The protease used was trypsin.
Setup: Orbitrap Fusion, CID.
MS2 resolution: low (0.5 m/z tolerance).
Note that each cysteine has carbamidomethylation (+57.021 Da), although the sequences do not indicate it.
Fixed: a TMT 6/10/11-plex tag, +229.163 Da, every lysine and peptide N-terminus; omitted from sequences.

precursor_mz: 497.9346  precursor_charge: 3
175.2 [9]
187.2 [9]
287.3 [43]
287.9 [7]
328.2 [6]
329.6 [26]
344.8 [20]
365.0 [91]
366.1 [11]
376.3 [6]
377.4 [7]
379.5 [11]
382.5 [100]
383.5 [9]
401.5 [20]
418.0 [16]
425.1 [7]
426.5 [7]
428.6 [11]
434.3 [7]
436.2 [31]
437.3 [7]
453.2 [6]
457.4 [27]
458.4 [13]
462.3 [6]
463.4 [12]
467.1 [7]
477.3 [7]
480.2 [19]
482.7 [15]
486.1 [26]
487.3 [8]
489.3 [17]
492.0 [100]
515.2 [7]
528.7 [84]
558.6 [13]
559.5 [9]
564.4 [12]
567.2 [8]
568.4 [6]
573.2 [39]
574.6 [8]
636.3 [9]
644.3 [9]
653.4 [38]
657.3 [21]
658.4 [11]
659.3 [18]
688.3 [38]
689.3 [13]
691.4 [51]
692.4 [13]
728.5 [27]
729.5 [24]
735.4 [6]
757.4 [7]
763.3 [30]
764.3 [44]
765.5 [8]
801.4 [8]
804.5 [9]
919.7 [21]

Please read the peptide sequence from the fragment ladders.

Neutral mass 1490.782 Da (precursor m/z 497.9346, 3+).

y series, reading in from the C-terminus, initial value water plus a proton (19.018):
y1 175.2: +156.2 = R
y? 365.0: +189.8 = a gap of unknown composition
y? 436.2: +71.2 = A
y? 573.2: +137.0 = H
y? 688.3: +115.1 = D
y? 801.4: +113.1 = L/I
End of the y ladder to MH+: 690.4 = a gap of unknown composition

b ions in order from the N-terminus, measured from a proton (1.007):
b1 287.3: +286.3 = G with the terminal +229.16
b3 457.4: +170.1 = a gap that could be A + V, or G + L/I
b5 691.4: +234.0 = a gap that could be A + Y, or F + S, or H + P, or M(+15.99) + S
b6 804.5: +113.1 = L/I
b7 919.7: +115.2 = D

Result: G{170.1}{234.0}LDHA{189.8}R, incomplete where a mass is shown. Read L as L or I.

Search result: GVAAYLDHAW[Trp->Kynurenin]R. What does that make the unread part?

VA accounts for the 170.1 gap (calc. 170.106).
AY accounts for the 234.0 gap (calc. 234.100).
W[Trp->Kynurenin] accounts for the 189.8 gap (calc. 190.074).
The peptide's calculated mass is 1490.783 Da.

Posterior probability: 90%
Peak annotations: y1 (175.2) | b1 (287.3) | y5²⁺ (344.8) | y2 (365.0) | y2+i (366.1) | y6²⁺ (401.5) | y3 (436.2) | y3+i (437.3) | b3 (457.4) | y7²⁺ (482.7) | prec-H2O³⁺ (492.0) | b8²⁺ (528.7) | b9²⁺ (564.4) | y4 (573.2) | b10²⁺ (659.3) | y5 (688.3) | y5+i (689.3) | b5 (691.4) | b5+i (692.4) | y6 (801.4) | b6 (804.5) | b7 (919.7)